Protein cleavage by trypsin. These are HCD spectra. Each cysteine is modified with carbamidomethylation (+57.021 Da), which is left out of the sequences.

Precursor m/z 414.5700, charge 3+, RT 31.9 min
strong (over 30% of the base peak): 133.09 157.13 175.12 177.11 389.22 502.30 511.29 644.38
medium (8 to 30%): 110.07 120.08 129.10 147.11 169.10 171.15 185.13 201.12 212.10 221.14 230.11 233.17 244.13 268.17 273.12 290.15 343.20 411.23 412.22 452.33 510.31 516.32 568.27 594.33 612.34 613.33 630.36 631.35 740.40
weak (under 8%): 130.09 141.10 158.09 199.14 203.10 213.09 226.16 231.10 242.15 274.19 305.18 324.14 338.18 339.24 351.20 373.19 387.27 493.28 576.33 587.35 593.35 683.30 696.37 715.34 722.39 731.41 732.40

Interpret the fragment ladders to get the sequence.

The precursor at m/z 414.5700, charge 3+, has a neutral mass of 1240.688 Da.

Series: y; read from: C-terminus; start: water plus a proton (19.018):
y1 175.12: +156.10 = R
y2 290.15: +115.03 = D
y3 389.22: +99.07 = V
y4 502.30: +113.08 = L/I
y5 630.36: +128.06 = Q
y6 731.41: +101.05 = T
What remains between the final y ion and the whole peptide (MH+)? 510.29 = unidentified residues

b series | from N-terminus | start H+ (1.007):
b2 244.13: +243.12 = possibly D + K, or R + S
b4 412.22: +168.09 = possibly A + P
b5 511.29: +99.07 = V
b6 612.34: +101.05 = T
b7 740.40: +128.06 = Q

Together the steps give <243.12><168.09>VTQLVDR, with each open stretch written as its mass. Leu and Ile weigh the same, so both are written L.

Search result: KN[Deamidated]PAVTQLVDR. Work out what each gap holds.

The gap of 243.12 is KN[Deamidated], calculated 243.122.
The gap of 168.09 is PA, calculated 168.090.
The whole peptide comes to 1240.678 Da, against 1240.688 measured.

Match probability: 0.90
Explained peaks:
internal PA-28 141.10
y1-17 158.09
internal PA 169.10
y1 175.12
internal VT 201.12
internal TQ-18 212.10
internal N[Deamidated]P 213.09
internal TQ 230.11
internal QL 242.15
b2 244.13
internal PAV 268.17
y2-17 273.12
y2 290.15
y3 389.22
b4 412.22
b5-18 493.28
y4 502.30
b5 511.29
b6-18 594.33
b6 612.34
y5-17 613.33
y5 630.36
b7-18 722.39
y6 731.41
b7 740.40